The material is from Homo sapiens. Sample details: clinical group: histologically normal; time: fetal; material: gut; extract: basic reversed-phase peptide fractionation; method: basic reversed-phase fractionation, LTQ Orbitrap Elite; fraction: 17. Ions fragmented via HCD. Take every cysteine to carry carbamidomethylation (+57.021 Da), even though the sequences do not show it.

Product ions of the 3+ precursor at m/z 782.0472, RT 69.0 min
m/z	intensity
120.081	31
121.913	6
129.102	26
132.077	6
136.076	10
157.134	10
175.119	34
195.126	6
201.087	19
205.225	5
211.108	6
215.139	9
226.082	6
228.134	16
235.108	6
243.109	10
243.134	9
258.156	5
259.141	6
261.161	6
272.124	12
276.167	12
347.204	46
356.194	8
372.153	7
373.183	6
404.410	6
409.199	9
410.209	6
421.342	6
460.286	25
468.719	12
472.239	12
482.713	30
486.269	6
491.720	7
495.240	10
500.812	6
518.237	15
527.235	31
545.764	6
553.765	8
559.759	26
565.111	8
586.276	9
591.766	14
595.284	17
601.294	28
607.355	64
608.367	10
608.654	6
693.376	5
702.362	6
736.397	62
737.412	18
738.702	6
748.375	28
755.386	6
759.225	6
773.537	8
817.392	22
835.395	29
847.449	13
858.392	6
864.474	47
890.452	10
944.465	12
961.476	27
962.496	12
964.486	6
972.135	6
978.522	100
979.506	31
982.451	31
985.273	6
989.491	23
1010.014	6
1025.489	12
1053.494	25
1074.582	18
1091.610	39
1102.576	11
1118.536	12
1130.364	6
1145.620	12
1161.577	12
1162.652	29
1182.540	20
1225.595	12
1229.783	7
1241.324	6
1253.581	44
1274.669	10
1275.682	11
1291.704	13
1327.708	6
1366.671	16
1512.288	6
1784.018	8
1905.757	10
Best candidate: SERLDFSM(+15.99)AEALNQEFLATR - almost certain
Modified residues: oxidation on M8 | Molecular formula: C100H158N28O35S | Share of listed intensity explained: 36% | Bond coverage: 14 of 19 | From protein: Peripherin (PRPH, P41219) | Species: Homo sapiens | Order not shown by the fragments: S1-R3, A11-Q14
Peak assignments:
120.081	F immonium
175.119	y1+
258.156	y2-H2O+
259.141	y2-NH3+
272.124	internal-AEA
276.167	y2+
347.204	y3+
356.194	internal-LNQ
372.153	internal-NQE
373.183	b3+
409.199	b7-H2O++
460.286	y4+
482.713	b8-H2O++
486.269	b4+
491.720	b8++
518.237	b9-H2O++
527.235	b9++
591.766	b10++
601.294	b5+
607.355	y5+
736.397	y6+
748.375	b6+
817.392	b7-H2O+
835.395	b7+
961.476	y8-NH3+